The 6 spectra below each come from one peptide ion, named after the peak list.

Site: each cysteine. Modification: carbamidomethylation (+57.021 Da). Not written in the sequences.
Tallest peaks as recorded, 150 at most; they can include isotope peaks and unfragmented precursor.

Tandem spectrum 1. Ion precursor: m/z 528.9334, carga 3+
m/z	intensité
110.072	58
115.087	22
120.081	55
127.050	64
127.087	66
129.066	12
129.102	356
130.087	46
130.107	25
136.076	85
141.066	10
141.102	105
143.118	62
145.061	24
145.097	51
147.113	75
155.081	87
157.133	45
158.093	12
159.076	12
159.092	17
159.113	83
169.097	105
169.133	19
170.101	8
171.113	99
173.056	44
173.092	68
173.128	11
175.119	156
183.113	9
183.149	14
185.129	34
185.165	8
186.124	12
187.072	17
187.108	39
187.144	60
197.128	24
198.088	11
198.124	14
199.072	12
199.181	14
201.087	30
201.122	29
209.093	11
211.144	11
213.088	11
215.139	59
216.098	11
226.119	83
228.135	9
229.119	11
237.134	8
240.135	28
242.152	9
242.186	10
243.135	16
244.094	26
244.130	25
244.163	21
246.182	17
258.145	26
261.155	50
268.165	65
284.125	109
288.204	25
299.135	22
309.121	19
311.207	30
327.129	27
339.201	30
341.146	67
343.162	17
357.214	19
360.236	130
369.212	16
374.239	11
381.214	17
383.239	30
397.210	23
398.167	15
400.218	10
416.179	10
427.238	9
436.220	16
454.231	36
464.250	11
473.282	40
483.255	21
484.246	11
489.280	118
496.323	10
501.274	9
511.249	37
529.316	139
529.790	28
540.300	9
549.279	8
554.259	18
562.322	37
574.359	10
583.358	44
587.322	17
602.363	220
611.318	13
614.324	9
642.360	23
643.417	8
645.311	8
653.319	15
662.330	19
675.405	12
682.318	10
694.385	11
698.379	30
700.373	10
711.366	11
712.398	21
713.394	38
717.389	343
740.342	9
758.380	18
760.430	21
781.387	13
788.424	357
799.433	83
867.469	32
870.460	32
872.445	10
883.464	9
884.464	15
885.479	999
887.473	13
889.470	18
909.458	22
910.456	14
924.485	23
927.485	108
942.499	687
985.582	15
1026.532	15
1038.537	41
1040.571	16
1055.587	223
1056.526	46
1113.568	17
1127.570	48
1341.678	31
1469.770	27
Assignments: 147.113 y1 +K, 246.182 y2 +V, 383.239 y3 +H, 496.323 y4 +L, 583.358 y5 +S, 712.398 y6 +E, 799.433 y7 +S, 400.218 y7 2+, 870.460 y8 +A, 927.485 y9 +G, 464.250 y9 2+, 1056.526 y10 +E, 1127.570 y11 +A, 173.056 b2 +GD, 244.094 b3 +A, 129.102 y1-H2O, 130.087 y1-NH3, 694.385 y6-H2O, 1038.537 y10-H2O, 327.129 b4-H2O, 511.249 b6-H2O, 145.061 a2, 216.098 a3, 110.072 immonium H, 130.107 y1-H2O iso1
Peptide: GDATLAEGASESLHVK (highly likely)
PTMs: none
Calculated monoisotopic mass: 1583.7791 Da
Precursor mass error: -0.5 ppm
Intensity explained: 16%
Backbone bonds with an ion: 13 of 15
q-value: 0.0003
Protein: Fructose-bisphosphate aldolase (LOC100825584, I1HUD0)

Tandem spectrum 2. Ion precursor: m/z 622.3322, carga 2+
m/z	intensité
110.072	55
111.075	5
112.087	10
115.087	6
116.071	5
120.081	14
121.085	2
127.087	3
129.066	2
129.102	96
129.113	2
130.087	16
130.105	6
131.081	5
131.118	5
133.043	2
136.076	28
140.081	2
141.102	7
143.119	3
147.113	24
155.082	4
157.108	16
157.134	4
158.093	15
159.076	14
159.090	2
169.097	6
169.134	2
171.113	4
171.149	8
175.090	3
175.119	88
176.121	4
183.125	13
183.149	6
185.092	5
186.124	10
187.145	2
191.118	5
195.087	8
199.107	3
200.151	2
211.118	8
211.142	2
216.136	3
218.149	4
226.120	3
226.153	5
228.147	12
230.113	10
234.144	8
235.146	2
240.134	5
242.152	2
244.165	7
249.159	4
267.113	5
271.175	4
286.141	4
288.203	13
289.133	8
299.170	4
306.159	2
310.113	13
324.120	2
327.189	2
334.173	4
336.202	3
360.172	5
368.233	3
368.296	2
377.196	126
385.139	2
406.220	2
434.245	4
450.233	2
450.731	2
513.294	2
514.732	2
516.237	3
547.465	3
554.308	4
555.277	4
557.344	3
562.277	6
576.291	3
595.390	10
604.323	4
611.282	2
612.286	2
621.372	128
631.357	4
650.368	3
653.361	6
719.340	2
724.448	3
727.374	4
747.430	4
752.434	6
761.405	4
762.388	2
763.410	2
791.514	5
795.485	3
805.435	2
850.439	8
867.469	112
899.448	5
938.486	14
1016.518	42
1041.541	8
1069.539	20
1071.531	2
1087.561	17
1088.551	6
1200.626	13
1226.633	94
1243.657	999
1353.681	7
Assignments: 175.119 y1 +R, 306.159 y2 +M, 377.196 y3 +A, 1016.518 y9, 1087.561 y10 +A, 228.147 b2 +RA, 554.308 b5 +PTQ, 327.189 b6 2+ +V, 752.434 b7 +V, 867.469 b8 +D, 1069.539 b10 +AM, 157.108 y1-H2O, 158.093 y1-NH3, 289.133 y2-NH3, 360.172 y3-NH3, 211.118 b2-NH3, 850.439 b8-NH3, 129.113 a1, 200.151 a2, 724.448 a7, 1243.657 parent, 286.141 internal-VDA, 112.087 immonium R-NH3, 176.121 y1 iso1
Peptide: RAPTQVVDAMR (highly likely)
PTMs: none
Calculated monoisotopic mass: 1242.6503 Da
Precursor mass error: -0.4 ppm
Intensity explained: 64%
Backbone bonds with an ion: 8 of 10
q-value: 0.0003
Protein: Uncharacterized protein (LOC100837082, I1IFU8)

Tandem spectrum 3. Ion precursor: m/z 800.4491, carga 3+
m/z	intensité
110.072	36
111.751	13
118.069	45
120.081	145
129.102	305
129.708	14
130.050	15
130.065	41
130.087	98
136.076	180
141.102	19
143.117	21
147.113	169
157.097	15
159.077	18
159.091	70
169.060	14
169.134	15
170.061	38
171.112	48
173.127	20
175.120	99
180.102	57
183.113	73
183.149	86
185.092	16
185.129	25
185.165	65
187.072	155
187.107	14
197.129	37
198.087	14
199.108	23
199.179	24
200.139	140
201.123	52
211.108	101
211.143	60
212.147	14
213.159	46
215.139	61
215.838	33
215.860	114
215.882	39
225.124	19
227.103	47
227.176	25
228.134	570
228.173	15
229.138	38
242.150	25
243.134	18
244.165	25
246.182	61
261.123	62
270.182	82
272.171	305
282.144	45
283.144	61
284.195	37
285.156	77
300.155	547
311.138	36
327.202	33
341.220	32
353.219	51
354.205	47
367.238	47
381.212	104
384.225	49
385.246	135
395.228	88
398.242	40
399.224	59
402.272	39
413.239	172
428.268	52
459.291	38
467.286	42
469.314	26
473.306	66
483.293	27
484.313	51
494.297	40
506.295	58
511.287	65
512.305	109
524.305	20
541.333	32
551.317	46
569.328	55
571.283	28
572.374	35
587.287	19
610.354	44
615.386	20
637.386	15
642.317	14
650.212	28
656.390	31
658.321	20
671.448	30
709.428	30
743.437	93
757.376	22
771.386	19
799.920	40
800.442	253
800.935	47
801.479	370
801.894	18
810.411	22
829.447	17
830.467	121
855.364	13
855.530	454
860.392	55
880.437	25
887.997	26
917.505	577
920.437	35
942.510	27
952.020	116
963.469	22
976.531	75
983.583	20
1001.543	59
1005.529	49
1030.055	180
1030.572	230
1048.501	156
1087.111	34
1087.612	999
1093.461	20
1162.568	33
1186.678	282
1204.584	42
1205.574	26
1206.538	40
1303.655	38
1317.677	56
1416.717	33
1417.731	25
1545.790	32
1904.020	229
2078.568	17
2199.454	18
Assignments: 147.113 y1 +K, 246.182 y2 +V, 173.127 y3 2+ +V, 459.291 y4 +N, 572.374 y5 +L, 671.448 y6 +V, 855.530 y8 +PS, 428.268 y8 2+, 983.583 y9 +Q, 887.997 y15 2+, 952.020 y17 2+ +GA, 1001.543 y18 2+ +V, 1030.055 y19 2+ +G, 228.134 b2 +LN, 341.220 b3 +L, 398.242 b4 +G, 1303.655 b12, 129.102 y1-H2O, 130.087 y1-NH3, 228.173 y2-H2O, 483.293 y9-H2O 2+, 211.108 b2-NH3, 381.212 b4-NH3, 200.139 a2, 270.182 internal-LGV, 285.156 internal-NLG, 327.202 internal-VLN, 384.225 internal-NLGV, 511.287 internal-PSVLN, 610.354 internal-PSVLNV, 136.076 immonium Y, 229.138 b2 iso1
Peptide: LNLGVGAYRTEELQPSVLNVVK (almost certain)
PTMs: none
Calculated monoisotopic mass: 2398.3220 Da
Precursor mass error: +1.4 ppm
Intensity explained: 28%
Backbone bonds with an ion: 14 of 21
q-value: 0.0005
Protein: aspartate transaminase (LOC100831644, I1IDH8)

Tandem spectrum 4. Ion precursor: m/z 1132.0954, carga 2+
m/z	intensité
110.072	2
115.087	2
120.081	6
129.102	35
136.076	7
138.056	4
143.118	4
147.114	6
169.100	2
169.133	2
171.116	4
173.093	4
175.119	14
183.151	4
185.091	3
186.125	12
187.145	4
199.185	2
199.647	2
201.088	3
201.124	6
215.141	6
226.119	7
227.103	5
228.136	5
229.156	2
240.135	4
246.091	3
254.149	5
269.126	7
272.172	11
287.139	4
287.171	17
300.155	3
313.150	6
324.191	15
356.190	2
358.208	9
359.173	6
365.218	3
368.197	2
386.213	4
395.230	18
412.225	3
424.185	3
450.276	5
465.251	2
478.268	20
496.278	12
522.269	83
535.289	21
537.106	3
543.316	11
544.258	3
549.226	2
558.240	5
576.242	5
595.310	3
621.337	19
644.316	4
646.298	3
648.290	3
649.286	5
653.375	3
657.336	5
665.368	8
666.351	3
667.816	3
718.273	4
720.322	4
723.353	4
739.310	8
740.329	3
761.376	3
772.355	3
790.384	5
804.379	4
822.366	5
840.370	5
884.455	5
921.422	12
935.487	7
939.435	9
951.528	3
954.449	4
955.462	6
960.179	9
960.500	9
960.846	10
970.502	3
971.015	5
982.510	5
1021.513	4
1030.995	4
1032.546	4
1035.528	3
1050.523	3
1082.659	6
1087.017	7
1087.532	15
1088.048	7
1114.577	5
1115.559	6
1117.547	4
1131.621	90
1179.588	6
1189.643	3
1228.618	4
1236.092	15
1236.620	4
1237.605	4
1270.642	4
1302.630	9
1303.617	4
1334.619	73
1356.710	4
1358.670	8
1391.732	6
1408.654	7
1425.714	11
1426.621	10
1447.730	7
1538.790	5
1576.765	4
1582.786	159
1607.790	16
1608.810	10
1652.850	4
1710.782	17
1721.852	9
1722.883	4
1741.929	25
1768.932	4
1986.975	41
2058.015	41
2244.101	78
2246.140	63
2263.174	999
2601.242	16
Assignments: 175.119 y1 +R, 522.269 y4 +PSY, 621.337 y5 +V, 1356.710 y12, 1582.786 y14 +PE, 884.455 y16 2+ +GK, 970.502 y18 2+ +AT, 324.191 b3 +[Gln->pyro-Glu]-QLV, 395.230 b4 +A, 496.278 b5 +T, 1228.618 b12, 1741.929 b17, 478.268 b5-H2O, 535.289 b6-H2O, 2263.174 parent, 287.171 internal-TGK, 358.208 internal-ATGK, 120.081 immonium F, 136.076 immonium Y
Peptide: [Gln->pyro-Glu]-QLVATGKPESFSGPFLVPSYR (highly likely)
PTMs: cyclisation to pyroglutamate on the N-terminus
Calculated monoisotopic mass: 2262.1685 Da
Precursor mass error: +3.4 ppm
Intensity explained: 58%
Backbone bonds with an ion: 9 of 20
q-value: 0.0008
Protein: 33 kDa subunit of oxygen evolving system of photosystem II (LOC100827507, I1H3F3)

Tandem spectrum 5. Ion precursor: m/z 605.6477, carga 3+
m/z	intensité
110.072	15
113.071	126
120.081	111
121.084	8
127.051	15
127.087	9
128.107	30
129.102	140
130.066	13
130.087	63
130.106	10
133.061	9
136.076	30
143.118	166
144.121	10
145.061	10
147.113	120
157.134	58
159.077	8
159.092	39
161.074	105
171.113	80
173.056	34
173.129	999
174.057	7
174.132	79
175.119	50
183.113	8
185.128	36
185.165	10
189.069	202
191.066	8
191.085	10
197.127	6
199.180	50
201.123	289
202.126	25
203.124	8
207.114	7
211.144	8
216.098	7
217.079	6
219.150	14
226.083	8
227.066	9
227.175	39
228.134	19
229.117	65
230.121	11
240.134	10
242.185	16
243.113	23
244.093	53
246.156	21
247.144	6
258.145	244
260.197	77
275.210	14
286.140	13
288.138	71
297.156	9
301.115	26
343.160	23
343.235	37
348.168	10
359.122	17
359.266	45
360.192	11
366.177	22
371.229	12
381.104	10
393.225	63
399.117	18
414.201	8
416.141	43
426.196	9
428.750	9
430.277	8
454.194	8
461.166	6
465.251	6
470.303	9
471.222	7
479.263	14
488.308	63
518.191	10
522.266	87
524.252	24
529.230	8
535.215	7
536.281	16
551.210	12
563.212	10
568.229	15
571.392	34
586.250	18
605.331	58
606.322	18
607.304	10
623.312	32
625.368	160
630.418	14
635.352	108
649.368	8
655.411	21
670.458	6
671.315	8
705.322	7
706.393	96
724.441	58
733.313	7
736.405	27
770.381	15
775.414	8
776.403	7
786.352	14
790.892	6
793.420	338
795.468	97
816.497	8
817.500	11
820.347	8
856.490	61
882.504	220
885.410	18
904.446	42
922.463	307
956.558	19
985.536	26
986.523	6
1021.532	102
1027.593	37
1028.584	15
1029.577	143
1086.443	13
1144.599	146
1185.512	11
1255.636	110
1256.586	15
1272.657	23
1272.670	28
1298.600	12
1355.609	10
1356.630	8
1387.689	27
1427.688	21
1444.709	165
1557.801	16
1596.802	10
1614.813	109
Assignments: 147.113 y1 +K, 260.197 y2 +L, 359.266 y3 +V, 488.308 y4 +E, 625.368 y5 +H, 724.441 y6 +V, 795.468 y7 +A, 882.504 y8 +S, 1029.577 y9 +F, 1144.599 y10 +D, 1272.657 y11 +Q, 1387.689 y12 +D, 1444.709 y13 +G, 1557.801 y14 +L, 1614.813 y15 +G, 201.123 b2 +SL, 258.145 b3 +G, 371.229 b4 +L, 129.102 y1-H2O, 130.087 y1-NH3, 242.185 y2-H2O, 470.303 y4-H2O, 1255.636 y11-NH3, 1427.688 y13-NH3, 1596.802 y15-H2O, 183.113 b2-H2O, 240.134 b3-H2O, 173.129 a2, 343.235 a4, 143.118 internal-LG-CO, 145.061 internal-GD-CO, 159.077 internal-SA, 171.113 internal-LG, 173.056 internal-GD, 216.098 internal-DQ-CO, 228.134 internal-GLG, 229.117 internal-EV, 244.093 internal-DQ, 286.140 internal-LGD, 301.115 internal-GDQ, 343.160 internal-GLGD, 348.168 internal-VHE-H2O, 359.122 internal-DQD, 366.177 internal-VHE, 414.201 internal-LGDQ, 416.141 internal-GDQD, 479.263 internal-HEVL, 110.072 immonium H, 120.081 immonium F, 121.084 immonium F iso1, 130.106 y1-H2O iso1, 144.121 internal-LG-CO iso1, 174.057 internal-GD iso1, 174.132 a2 iso1, 202.126 b2 iso1, 230.121 internal-EV iso1
Peptide: SLGLGDQDFSAVHEVLK (almost certain)
PTMs: none
Calculated monoisotopic mass: 1813.9210 Da
Precursor mass error: +0.1 ppm
Intensity explained: 59%
Backbone bonds with an ion: 15 of 16
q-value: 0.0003
Protein: 6-phosphogluconate dehydrogenase NADP-binding domain-containing protein (LOC100821332, I1IAM3)

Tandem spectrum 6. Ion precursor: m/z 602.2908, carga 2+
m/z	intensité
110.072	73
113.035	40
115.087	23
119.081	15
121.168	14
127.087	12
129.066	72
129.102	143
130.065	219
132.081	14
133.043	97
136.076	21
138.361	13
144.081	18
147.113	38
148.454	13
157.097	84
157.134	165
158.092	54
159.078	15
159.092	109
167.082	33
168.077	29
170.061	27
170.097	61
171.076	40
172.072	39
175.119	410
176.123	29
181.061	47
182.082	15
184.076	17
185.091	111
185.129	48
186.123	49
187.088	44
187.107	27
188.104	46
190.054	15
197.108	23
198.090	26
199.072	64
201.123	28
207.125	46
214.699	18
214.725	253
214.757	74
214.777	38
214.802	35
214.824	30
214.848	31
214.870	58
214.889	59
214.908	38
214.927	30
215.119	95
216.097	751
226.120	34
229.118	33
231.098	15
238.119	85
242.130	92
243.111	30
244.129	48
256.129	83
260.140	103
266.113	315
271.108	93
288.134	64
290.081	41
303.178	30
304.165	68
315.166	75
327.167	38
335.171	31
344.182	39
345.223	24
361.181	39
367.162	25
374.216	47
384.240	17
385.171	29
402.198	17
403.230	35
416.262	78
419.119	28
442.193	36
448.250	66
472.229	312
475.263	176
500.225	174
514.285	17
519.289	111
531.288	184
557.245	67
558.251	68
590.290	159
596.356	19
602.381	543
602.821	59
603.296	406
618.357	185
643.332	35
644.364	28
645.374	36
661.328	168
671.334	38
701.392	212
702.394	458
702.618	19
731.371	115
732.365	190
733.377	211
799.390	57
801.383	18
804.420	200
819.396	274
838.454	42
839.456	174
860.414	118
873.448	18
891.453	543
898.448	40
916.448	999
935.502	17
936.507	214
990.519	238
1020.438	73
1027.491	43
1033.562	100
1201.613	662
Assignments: 175.119 y1 +R, 303.178 y3 +AG, 374.216 y4 +A, 475.263 y5 +T, 590.290 y6 +D, 661.328 y7 +A, 732.365 y8 +A, 819.396 y9 +S, 916.448 y10 +P, 288.134 b2 +WT, 158.092 y1-NH3, 801.383 y9-H2O, 260.140 a2, 226.120 internal-TAA-H2O, 238.119 internal-PSA-H2O, 244.129 internal-TAA, 256.129 internal-PSA, 327.167 internal-PSAA, 442.193 internal-PSAAD, 159.092 immonium W, 176.123 y1 iso1
Peptide: WTPSAADTAAGR (almost certain)
PTMs: none
Calculated monoisotopic mass: 1202.5680 Da
Precursor mass error: -0.8 ppm
Intensity explained: 23%
Backbone bonds with an ion: 9 of 11
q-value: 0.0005
Protein: chitinase (LOC100829018, I1I5T0)

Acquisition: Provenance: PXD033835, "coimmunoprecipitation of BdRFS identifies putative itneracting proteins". Taxonomy: Brachypodium distachyon. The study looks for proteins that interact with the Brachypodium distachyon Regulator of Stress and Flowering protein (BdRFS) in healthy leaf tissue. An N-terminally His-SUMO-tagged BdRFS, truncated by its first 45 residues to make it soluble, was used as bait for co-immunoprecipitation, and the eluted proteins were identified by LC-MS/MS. Co-IP eluates run briefly on 12.5% SDS-PAGE, excised as single band, reduced, alkylated, in-gel trypsin digested; nanoLC on C18 PepMap 25 cm, 30 min gradient; Q Exactive HF-X top-15 DDA with HCD. Digestion protease: trypsin. Note that fragments of known charge are reported as if singly charged.